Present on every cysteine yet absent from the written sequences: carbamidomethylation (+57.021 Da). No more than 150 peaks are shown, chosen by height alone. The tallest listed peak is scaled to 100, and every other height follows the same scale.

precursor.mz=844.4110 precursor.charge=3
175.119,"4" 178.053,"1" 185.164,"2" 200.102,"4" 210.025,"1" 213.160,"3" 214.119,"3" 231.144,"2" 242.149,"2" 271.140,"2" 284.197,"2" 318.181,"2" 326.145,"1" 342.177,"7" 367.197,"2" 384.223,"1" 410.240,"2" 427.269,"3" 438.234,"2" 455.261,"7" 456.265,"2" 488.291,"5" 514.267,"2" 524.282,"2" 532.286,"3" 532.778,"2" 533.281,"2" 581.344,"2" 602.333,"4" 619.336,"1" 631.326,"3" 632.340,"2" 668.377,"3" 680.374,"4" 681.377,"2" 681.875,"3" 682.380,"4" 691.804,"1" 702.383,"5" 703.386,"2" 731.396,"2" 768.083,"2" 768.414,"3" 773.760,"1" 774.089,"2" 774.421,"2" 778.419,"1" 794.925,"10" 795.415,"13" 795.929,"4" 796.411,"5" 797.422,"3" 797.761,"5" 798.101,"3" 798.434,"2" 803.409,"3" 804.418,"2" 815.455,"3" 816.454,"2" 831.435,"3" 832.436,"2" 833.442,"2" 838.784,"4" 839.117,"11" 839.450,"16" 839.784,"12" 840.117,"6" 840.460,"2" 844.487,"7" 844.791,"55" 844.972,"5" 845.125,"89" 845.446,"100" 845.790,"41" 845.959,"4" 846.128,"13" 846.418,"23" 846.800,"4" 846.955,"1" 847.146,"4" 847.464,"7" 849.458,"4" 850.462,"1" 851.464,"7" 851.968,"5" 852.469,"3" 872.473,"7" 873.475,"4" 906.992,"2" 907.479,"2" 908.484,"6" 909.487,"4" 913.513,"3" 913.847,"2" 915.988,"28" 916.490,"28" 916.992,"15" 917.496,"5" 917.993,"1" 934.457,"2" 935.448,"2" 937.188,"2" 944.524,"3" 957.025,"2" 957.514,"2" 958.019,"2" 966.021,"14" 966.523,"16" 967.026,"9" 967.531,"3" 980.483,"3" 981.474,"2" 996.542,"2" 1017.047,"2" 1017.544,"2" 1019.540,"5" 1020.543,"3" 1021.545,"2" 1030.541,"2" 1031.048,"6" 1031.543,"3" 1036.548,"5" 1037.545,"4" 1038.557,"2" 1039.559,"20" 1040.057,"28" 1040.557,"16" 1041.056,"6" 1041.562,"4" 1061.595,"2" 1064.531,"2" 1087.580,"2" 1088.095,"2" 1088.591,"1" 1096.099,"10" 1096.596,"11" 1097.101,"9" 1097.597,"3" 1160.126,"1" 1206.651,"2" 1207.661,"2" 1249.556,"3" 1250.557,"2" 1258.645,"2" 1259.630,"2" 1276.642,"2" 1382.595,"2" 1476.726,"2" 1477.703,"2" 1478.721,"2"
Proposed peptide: EMSDQDHLQQLGIQIN[Deamidated]GVTFTR
Estimated confidence: 0.85
Other contenders: none of these 0.15
Modified residues: deamidation on N16 | Molecular formula: C107H171N31O38S | Monoisotopic mass: 2530.2122 Da | Matched intensity: 5% | Protein: Dihydrolipoyl dehydrogenase (lpdA, P72740) | Position in protein: 64-85
Fragment ions: 175.119 [y(1)], 524.282 [y(4)], 680.374 [y(6)], 681.377 [y(6) isotope], 691.804 [b(12)²⁺], 908.484 [y(8)], 909.487 [y(8) isotope], 913.513 [y(16)²⁺], 1036.548 [y(9)], 1037.545 [y(9) isotope], 1038.557 [y(9) 2nd isotope], 1206.651 [y(11)], 1207.661 [y(11) isotope], 1382.595 [b(12)]

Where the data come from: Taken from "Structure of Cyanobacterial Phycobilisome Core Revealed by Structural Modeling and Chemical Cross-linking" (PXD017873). In terms of species, the sample is from Synechocystis sp. PCC 6803 substr. GT-S. Sample details: treatment: BS3 chemical cross-linking. The digestion used trypsin. The spectra were recorded on Q Exactive HF.